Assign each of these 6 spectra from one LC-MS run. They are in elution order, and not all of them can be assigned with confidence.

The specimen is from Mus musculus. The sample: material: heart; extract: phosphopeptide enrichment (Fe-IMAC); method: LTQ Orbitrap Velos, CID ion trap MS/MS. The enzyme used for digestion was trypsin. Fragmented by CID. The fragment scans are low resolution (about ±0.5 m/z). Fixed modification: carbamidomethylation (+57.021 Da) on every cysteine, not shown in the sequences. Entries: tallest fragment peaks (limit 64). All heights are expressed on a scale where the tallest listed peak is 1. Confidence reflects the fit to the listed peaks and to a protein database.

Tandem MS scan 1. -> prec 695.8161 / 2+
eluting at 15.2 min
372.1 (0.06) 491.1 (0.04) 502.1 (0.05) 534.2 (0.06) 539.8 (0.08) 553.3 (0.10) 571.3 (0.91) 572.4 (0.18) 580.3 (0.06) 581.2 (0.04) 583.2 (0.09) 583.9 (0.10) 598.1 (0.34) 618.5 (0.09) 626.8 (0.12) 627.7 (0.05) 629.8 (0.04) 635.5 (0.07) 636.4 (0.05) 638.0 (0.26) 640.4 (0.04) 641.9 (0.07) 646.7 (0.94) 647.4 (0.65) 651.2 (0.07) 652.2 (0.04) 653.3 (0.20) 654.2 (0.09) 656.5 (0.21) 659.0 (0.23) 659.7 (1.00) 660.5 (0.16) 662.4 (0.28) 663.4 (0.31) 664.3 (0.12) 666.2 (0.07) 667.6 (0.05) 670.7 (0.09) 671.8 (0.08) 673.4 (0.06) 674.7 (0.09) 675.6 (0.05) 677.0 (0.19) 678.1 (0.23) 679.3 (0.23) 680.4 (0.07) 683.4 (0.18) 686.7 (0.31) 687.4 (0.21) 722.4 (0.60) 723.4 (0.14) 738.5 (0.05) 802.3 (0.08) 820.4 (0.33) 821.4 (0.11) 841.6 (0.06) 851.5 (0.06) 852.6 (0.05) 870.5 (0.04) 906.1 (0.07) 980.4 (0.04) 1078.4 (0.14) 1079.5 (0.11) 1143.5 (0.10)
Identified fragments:
ion	m/z
y5	571.3
y6 +S[Phospho]	738.5
y9 +PKD	1078.4
y9(2+)	539.8
y10(2+) +S	583.2
b7	653.3
b8 +S[Phospho]	820.4
b11 +PPE	1143.5
y5-H2O	553.3
y6-H3PO4	640.4
y9-H3PO4	980.4
b8-H3PO4	722.4
b8-H2O	802.3
y12-H3PO4(2+) or y11(2+)	618.5
prec-H3PO4(2+)	646.7
prec-H2O(2+)	686.7
y5 M+1	572.4
b7 M+1	654.2
b8-H3PO4 M+1	723.4
b8 M+1	821.4
y9 M+1	1079.5
Shortlist: {"GPASPKDS[Phospho]PPETK": "confident"}
Theoretical neutral mass: 1389.6177 Da | Precursor error: -0.1 ppm | Explained intensity: 43% | Neutral mass: 1389.618 Da | Order not shown by the fragments: G1-A3, P5-D7, P9-E11, T12-K13

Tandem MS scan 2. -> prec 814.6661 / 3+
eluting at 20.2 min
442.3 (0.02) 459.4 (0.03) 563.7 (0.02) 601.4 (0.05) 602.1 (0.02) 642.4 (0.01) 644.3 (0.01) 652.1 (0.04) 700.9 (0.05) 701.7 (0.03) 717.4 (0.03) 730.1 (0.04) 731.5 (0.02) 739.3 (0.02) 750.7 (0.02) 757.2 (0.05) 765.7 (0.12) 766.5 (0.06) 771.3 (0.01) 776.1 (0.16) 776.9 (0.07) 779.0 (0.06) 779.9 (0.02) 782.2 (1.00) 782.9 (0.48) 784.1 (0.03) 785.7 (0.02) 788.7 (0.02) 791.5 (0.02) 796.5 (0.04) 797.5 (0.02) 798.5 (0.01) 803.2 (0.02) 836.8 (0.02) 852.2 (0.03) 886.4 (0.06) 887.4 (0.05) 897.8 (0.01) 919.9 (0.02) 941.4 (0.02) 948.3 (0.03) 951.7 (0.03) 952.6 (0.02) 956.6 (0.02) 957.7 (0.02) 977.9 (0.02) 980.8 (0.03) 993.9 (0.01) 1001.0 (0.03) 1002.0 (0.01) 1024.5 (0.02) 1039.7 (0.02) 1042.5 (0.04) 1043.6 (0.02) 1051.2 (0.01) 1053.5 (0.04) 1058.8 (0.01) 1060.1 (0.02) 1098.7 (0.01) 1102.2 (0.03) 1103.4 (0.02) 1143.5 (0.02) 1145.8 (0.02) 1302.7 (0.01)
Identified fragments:
ion	m/z
y12(2+)	700.9
y13(2+) +V	750.7
y14(2+) +G	779.0
y18(2+)	1001.0
y20(2+) +SD	1102.2
b8	886.4
b10 +GV	1042.5
b15(2+)	765.7
y12-H3PO4(2+)	652.1
y14-H3PO4(2+)	730.1
y16-H3PO4(2+)	852.2
prec-H3PO4(3+)	782.2
b10 M+1	1043.6
Shortlist: {"[Gln->pyro-Glu]-QKSDAEEDGVTGSQDEEDS[Phospho]KPK": "leaning", "[Gln->pyro-Glu]-QKSDAEEDGVTGS[Phospho]QDEEDSKPK": "doubtful"}
Localization is not certain.
Neutral mass: 2440.976 Da

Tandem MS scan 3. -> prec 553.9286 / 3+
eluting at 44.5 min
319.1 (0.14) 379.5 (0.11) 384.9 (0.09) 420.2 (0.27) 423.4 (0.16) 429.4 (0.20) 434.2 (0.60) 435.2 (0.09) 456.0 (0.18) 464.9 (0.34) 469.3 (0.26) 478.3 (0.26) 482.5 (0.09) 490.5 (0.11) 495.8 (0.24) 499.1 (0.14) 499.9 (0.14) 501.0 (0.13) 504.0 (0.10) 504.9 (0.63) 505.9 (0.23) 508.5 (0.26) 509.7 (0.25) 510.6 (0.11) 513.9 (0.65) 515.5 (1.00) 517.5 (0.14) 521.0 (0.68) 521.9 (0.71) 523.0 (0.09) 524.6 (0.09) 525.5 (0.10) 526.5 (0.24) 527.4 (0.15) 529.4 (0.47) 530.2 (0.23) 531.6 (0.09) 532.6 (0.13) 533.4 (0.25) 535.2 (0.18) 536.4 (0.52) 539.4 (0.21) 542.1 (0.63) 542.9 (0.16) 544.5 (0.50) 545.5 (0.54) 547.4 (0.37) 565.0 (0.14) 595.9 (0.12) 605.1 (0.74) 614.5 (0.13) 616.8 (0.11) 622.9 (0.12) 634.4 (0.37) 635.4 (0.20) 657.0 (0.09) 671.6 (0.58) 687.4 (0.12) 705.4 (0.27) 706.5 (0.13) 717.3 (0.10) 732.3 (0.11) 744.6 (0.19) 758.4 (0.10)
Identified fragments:
ion	m/z
y4	434.2
y5 +I	547.4
y6 +S	634.4
y7 +A	705.4
y11(2+)	539.4
b10(2+)	513.9
b13(2+) +SID	671.6
y7-H2O	687.4
b9-H3PO4(2+)	429.4
b10-H3PO4(2+)	464.9
b11-H3PO4(2+)	508.5
b12-H3PO4(2+)	565.0
b9(2+) or b4-H2O	478.3
prec-H3PO4(3+)	521.0
y4 M+1	435.2
y6 M+1	635.4
y7 M+1	706.5
Shortlist: {"S[Phospho]RTASLTSAASIDGSR": "doubtful", "SRTASLTS[Phospho]AASIDGSR": "doubtful", "SRTAS[Phospho]LTSAASIDGSR": "doubtful", "SRT[Phospho]ASLTSAASIDGSR": "doubtful"}
Localization is not certain.
Neutral mass: 1658.764 Da

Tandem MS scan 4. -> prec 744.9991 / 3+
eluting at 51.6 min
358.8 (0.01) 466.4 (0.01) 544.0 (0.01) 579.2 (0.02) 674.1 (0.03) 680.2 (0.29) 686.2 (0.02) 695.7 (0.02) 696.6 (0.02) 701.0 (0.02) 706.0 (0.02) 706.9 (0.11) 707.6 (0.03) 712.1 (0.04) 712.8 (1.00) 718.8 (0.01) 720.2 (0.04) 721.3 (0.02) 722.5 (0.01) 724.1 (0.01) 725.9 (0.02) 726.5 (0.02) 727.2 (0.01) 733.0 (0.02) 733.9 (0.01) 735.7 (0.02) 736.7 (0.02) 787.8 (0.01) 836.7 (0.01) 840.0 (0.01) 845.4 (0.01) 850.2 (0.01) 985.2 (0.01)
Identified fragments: nothing assigned
Shortlist: {"RIS[Phospho]QTSQVSIDAAHGYS[Phospho]PR": "doubtful", "RIS[Phospho]QTS[Phospho]QVSIDAAHGYSPR": "doubtful", "RIS[Phospho]QTSQVS[Phospho]IDAAHGYSPR": "doubtful", "RISQTS[Phospho]QVSIDAAHGYS[Phospho]PR": "doubtful"}
Localization is not certain.
Neutral mass: 2231.975 Da

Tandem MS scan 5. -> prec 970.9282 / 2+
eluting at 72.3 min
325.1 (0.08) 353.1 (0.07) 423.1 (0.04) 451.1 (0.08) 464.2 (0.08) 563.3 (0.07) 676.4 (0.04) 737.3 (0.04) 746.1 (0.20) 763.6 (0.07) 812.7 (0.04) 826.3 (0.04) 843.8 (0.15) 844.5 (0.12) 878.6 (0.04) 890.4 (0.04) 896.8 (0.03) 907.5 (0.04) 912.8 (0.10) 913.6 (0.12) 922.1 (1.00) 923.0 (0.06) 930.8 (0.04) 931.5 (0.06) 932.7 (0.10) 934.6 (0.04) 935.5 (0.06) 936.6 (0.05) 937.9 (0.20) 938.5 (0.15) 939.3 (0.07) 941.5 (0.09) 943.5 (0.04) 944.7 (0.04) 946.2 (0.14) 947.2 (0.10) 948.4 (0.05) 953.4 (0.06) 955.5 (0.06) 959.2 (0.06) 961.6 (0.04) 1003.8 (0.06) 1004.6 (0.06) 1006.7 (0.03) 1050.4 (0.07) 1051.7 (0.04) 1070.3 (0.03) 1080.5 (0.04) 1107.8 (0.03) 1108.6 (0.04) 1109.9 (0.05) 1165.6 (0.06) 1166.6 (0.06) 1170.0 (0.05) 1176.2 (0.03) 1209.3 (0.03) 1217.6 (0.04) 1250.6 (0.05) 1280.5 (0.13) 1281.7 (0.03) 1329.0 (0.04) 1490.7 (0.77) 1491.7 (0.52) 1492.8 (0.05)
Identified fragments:
ion	m/z
y4	464.2
y6 +IV	676.4
y7 +S	763.6
y9 +TA	935.5
y10 +D	1050.4
y11 +D	1165.6
y14 +PID	1490.7
y14(2+)	746.1
y16(2+) +PV	843.8
b4	451.1
y17-H3PO4(2+)	878.6
b4-H3PO4	353.1
b11-H3PO4	1080.5
a4	423.1
y12 or b13-H3PO4	1280.5
prec-H3PO4(2+)	922.1
y11 M+1	1166.6
y14 M+1	1491.7
Shortlist: {"SS[Phospho]PVPIDDDTASIVSSDR": "leaning", "S[Phospho]SPVPIDDDTASIVSSDR": "doubtful"}
Localization is not certain.
Neutral mass: 1939.842 Da

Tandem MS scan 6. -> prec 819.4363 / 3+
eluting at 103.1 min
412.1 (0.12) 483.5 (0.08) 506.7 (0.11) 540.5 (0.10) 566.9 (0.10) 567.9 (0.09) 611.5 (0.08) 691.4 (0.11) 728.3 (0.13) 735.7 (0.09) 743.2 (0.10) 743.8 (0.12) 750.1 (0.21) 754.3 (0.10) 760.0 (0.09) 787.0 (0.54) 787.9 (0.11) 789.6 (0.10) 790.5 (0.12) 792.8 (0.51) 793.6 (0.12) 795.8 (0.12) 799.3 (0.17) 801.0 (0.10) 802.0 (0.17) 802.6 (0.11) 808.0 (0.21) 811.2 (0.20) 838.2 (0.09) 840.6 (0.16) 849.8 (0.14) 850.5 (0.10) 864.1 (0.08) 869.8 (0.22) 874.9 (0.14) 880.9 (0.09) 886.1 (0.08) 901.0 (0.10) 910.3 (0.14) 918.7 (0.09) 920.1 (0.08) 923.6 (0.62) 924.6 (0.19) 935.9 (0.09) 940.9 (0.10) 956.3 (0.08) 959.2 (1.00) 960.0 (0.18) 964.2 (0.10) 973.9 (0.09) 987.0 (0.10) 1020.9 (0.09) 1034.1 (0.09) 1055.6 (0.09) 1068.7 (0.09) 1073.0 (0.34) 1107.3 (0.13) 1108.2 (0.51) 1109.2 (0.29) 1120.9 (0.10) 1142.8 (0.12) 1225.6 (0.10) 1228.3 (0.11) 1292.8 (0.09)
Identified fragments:
ion	m/z
y16(2+)	792.8
y17(2+) +D	849.8
y19(2+) +AF	959.2
y21(2+) +NL	1073.0
y22(2+) +A	1108.2
b5	540.5
b12	1225.6
b6 or y6-H2O	611.5
y15(2+) or y16-H3PO4(2+)	743.8
y18(2+) or y10-H3PO4	923.6
prec-H3PO4(3+)	787.0
Shortlist: {"LQANLAFDPAALLPGAS[Phospho]PKSPGLK": "tentative", "LQANLAFDPAALLPGASPKS[Phospho]PGLK": "tentative"}
Localization is not certain.
Neutral mass: 2455.287 Da